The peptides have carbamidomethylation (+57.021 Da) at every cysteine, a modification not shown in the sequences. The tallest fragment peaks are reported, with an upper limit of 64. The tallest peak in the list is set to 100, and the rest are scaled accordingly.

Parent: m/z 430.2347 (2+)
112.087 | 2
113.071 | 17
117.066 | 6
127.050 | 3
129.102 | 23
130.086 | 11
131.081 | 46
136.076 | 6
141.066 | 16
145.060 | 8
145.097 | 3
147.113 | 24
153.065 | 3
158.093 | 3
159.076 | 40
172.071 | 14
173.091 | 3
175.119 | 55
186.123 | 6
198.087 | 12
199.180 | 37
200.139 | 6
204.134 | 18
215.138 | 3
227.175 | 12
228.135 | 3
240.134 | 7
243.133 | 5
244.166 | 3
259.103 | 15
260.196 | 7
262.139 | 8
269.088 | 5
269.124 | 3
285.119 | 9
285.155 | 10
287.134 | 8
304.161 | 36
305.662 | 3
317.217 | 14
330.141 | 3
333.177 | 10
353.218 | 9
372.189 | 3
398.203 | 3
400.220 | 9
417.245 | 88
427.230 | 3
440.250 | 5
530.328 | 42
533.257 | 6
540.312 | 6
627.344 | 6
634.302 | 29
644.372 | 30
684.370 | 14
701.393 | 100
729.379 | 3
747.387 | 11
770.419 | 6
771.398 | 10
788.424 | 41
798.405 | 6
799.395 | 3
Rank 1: TGNGLLER
How sure: 50%
Close rivals: TGGNLLER - 45%
Neutral mass: 858.455 Da
Peak annotations (first sequence): 112.09 immonium R-NH3, 131.08 a(2), 141.07 b(2)-H2O, 158.09 y(1)-NH3, 159.08 b(2), 172.07 int(GN), 175.12 y(1), 199.18 int(LL-CO), 215.14 int(LE-CO), 227.18 int(LL), 243.13 int(LE), 285.16 int(NGL), 287.13 y(2)-NH3, 304.16 y(2), 330.14 b(4), 400.22 y(3)-NH3, 417.25 y(3), 530.33 y(4), 684.37 y(6)-NH3, 701.39 y(6)

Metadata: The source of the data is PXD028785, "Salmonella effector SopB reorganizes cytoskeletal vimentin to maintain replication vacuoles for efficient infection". The biological material was derived from Homo sapiens. Sample conditions: material: cell lysate; extract: anti-vimentin immunoprecipitation. The digestion used trypsin. Spectra were recorded on Q Exactive HF using HCD fragmentation.